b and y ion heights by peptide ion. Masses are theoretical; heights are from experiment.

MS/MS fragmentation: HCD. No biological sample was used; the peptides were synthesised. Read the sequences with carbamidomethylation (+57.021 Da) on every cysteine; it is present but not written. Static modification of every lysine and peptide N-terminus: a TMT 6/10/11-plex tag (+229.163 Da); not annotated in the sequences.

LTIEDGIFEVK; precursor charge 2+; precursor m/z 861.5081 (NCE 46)
343.2543 62 b1
376.2757 100 y1
444.3019 60 b2
475.3441 29 y2
557.3860 23 b3
604.3867 23 y3
686.4286 17 b4
751.4551 18 y4
801.4556 43 b5
858.4770 51 b6
921.5607 20 y6
971.5611 19 b7
1118.6295 10 b8
1247.6721 8 b9

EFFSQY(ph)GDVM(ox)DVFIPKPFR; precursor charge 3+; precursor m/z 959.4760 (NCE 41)
175.1190 20 y1
359.2128 74 b1
419.2401 39 y3
437.2790 36 y5²⁺
493.8211 15 y6²⁺
506.2812 54 b2
567.3553 7 y7²⁺
616.8895 17 y8²⁺
653.3496 66 b3
740.3817 30 b4
776.4980 7 y4
868.4402 46 b5
873.5508 100 y5
986.6348 20 y6
1133.7032 26 y7
1168.4913 6 b7
1232.7717 21 y8
1283.5183 36 b8
1347.7986 11 y9

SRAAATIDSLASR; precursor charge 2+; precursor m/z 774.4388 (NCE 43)
175.1190 79 y1
262.1510 12 y2
317.2022 10 b1
333.1881 8 y3
394.2348 8 b6²⁺
446.2722 6 y4
450.7769 5 b7²⁺
473.3033 15 b2
508.2903 100 b8²⁺
533.3042 96 y5
544.3405 4 b3
551.8063 29 b9²⁺
608.3484 11 b10²⁺
648.3311 4 y6
687.3829 3 b12²⁺
787.4623 7 b6
900.5464 4 b7
933.5000 4 y9
1004.5371 4 y10
1015.5734 35 b8
1075.5742 7 y11
1102.6053 9 b9

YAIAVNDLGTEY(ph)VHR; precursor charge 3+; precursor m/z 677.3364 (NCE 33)
175.1190 26 y1
312.1779 9 y2
393.2336 5 b1
411.2463 7 y3
442.6867 12 y6²⁺
464.2707 13 b2
471.1975 14 y7²⁺
527.7395 4 y8²⁺
577.3547 45 b3
585.2530 4 y9²⁺
642.2744 4 y10²⁺
648.3918 100 b4
654.2759 18 y4
747.4603 43 b5
783.3185 17 y5
861.5032 6 b6
884.3662 18 y6
941.3877 67 y7
976.5301 48 b7
1054.4717 9 y8
1089.6141 3 b8
1169.4987 5 y9
1283.5416 3 y10

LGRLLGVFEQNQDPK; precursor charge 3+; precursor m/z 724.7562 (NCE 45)
237.1679 4 y2²⁺
278.6920 8 b3²⁺
335.2341 1 b4²⁺
343.2543 7 b1
376.2757 28 y1
391.7761 1 b5²⁺
400.2757 4 b2
420.2869 8 b6²⁺
469.8211 6 b7²⁺
473.3285 100 y2
543.3553 5 b8²⁺
556.3768 5 b3
588.3555 2 y3
607.8766 7 b9²⁺
671.9059 2 b10²⁺
728.9273 2 b11²⁺
782.5450 1 b5
839.5665 5 b6
915.5072 2 y14²⁺
938.6348 3 b7
1085.7032 1 b8
1214.7458 2 b9

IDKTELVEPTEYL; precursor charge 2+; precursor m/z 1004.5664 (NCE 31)
132.1019 4 y1
295.1652 13 y2
343.2543 6 b1
424.2078 2 y3
458.2812 16 b2
525.2555 1 y4
579.8604 32 b6²⁺
622.3083 31 y5
629.3946 46 b7²⁺
693.9159 100 b8²⁺
742.4423 12 b9²⁺
751.3509 3 y6
792.9661 14 b10²⁺
815.5391 3 b3
857.4874 38 b11²⁺
916.5868 2 b4
939.0190 10 b12²⁺
1045.6294 7 b5
1158.7135 10 b6
1257.7819 13 b7
1386.8245 20 b8